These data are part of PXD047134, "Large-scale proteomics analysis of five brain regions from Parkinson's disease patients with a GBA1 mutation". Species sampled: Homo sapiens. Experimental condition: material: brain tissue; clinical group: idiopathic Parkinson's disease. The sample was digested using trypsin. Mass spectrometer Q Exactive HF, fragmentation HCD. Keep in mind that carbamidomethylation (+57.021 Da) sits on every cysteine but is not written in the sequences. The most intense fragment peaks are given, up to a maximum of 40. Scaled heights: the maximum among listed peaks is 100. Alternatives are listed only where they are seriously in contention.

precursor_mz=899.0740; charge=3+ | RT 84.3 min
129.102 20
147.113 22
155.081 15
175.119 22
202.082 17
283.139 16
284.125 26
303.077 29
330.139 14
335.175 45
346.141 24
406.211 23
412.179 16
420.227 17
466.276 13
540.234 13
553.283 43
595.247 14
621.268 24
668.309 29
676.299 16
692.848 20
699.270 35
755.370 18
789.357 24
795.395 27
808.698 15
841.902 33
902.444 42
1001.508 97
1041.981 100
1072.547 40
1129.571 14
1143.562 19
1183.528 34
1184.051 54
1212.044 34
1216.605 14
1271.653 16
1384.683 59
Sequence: GGSAGPGEPEYGHDPASGGIFSSDYKR
Chance of being right: 0.90
PTMs: none; Precursor mass error: +2.1 ppm; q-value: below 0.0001; Protein match: AP-3 complex subunit beta-2 (AP3B2, Q13367); Residues: 12-38; Observed mass: 2694.200 Da
Peak annotations: y1 175.119; y3 466.276; y6 755.370; y7 902.444; y9 1072.547; y10 1129.571; y11 1216.605; y13 1384.683; y13(2+) 692.848; y19(2+) 1041.981; y22(2+) 1183.528; y23(2+) 1212.044; b3 202.082; b5 330.139; b8-H2O 595.247; internal-AGPG 283.139; internal-PGE 284.125; internal-PEYGHD 699.270